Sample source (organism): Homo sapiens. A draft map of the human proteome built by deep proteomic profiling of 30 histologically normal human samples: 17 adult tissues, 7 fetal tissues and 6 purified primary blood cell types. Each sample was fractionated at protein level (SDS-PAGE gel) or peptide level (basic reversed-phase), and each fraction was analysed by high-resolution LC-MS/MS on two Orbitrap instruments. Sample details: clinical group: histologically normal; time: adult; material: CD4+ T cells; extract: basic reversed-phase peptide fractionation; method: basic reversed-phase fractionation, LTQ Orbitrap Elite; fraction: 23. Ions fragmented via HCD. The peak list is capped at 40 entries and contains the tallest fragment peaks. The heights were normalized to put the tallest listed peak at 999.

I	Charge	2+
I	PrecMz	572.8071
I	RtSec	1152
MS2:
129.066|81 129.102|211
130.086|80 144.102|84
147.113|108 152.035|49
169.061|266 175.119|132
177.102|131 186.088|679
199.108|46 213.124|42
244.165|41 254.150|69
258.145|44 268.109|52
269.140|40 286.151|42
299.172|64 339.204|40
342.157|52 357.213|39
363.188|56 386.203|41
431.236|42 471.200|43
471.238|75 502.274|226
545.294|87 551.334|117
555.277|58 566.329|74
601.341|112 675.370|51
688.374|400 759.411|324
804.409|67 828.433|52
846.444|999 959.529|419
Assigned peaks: 175.119 -> y1+, 431.236 -> y3+, 502.274 -> y4+, 601.341 -> y5+, 688.374 -> y6+, 759.411 -> y7+, 846.444 -> y8+, 959.529 -> y9+, 186.088 -> b2+, 299.172 -> b3+, 386.203 -> b4+, 286.151 -> y2-NH3+, 828.433 -> y8-H2O+, 169.061 -> b2-NH3+, 258.145 -> int(ASV)
Possible sequences:
1) GQISASVAQQR - 99%
Elemental formula: C46H81N17O17 | Explained intensity: 68% | From protein: E3 ubiquitin-protein ligase MYCBP2 (MYCBP2, O75592) | Location: 3882-3892 | Species: Homo sapiens | Observed mass: 1143.600 Da | Stretches of unproven order: G1-Q2